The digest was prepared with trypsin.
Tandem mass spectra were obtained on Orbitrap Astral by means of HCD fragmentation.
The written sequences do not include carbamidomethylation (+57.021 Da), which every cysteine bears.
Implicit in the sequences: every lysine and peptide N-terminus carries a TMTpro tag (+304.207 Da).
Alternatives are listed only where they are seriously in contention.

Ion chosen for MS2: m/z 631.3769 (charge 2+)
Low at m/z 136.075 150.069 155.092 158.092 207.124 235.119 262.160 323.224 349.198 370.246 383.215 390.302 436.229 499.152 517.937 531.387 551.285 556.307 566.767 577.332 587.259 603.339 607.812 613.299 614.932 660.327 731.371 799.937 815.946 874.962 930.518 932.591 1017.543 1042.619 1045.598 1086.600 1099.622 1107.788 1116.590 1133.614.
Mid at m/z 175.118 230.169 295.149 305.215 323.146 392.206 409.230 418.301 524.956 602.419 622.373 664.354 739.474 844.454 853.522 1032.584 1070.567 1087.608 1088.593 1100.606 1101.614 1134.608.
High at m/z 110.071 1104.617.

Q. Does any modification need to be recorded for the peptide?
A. No reportable modification.

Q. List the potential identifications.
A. LLAHNPHR
Match probability: 0.99
Not ruled out: n/a

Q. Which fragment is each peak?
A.
y1 175.12
y3 409.23
y5 660.33
y6 731.37
y7 844.45
b1 418.30
b2 531.39
b3 602.42
b4 739.47
b4++ 370.25
b5 853.52
y1-NH3 158.09
y2-NH3 295.15
y3-NH3 392.21
a1 390.30
prec-H2O++ 622.37
internal AHN 323.15
internal LAHN 436.23
H immonium 110.07
cleaved tag 305.22

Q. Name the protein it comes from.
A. Neutral alpha-glucosidase AB (GANAB, Q14697), residues 302 to 309.